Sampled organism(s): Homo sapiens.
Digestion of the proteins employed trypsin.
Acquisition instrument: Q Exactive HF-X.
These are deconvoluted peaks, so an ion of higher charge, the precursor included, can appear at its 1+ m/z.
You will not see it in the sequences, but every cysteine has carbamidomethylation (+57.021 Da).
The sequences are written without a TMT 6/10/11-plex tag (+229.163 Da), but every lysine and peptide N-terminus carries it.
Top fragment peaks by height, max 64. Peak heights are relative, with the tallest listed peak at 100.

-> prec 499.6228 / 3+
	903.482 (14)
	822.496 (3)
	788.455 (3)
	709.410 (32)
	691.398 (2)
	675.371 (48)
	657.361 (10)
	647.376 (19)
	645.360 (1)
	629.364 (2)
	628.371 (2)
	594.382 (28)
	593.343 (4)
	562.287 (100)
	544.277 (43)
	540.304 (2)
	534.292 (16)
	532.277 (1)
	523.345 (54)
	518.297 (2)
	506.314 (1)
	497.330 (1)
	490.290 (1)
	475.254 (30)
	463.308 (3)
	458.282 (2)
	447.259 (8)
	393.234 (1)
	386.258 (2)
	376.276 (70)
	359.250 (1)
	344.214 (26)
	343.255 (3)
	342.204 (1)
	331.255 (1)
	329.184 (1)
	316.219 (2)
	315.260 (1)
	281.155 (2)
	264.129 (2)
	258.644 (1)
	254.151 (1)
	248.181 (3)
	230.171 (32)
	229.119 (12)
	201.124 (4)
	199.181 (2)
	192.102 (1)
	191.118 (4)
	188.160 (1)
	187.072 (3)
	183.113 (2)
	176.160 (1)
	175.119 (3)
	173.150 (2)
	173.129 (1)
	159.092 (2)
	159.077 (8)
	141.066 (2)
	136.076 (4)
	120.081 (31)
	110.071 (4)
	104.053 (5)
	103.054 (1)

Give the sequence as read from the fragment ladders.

Precursor (3+) at m/z 499.6228: neutral mass 1495.847 Da.

Reading the y ions from the C-terminus, with water plus a proton (19.018) as the start:
y1 376.276: +357.258 = K(+229.16)
y2 523.345: +147.069 = F
y3 594.382: +71.037 = A
y4 709.410: +115.028 = D
y5 822.496: +113.086 = L/I
End of the y ladder to MH+: 674.36 = a gap, not read here

b series, read from the N-terminus, beginning at a proton (1.007):
b1 344.214: +343.207 = N with the terminal +229.16
b2 475.254: +131.040 = M
b3 562.287: +87.033 = S
b4 675.371: +113.084 = L/I
b5 788.455: +113.084 = L/I
b6 903.482: +115.027 = D
Subtracting water and the last b ion from MH+: 575.36 = a gap, not read here

Match: NMSIIDAFK, calculated mass 1495.847 Da. Note that the steps do not separate L from I.

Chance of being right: 99%
Peaks accounted for:
M immonium: 104.05
F immonium: 120.08
int(DA-CO): 159.08
int(SI-CO): 173.13
int(SI-H2O): 183.11
int(DA): 187.07
int(SI): 201.12
int(ID): 229.12
whole tag: 230.17
a1: 316.22
int(IID): 342.20
b1: 344.21
y1-NH3: 359.25
y1: 376.28
a2: 447.26
b2: 475.25
y2-NH3: 506.31
y2: 523.35
a3: 534.29
b3-H2O: 544.28
b3: 562.29
y3: 594.38
a4: 647.38
b4-H2O: 657.36
b4: 675.37
y4-H2O: 691.40
y4: 709.41
b5: 788.46
y5: 822.50
b6: 903.48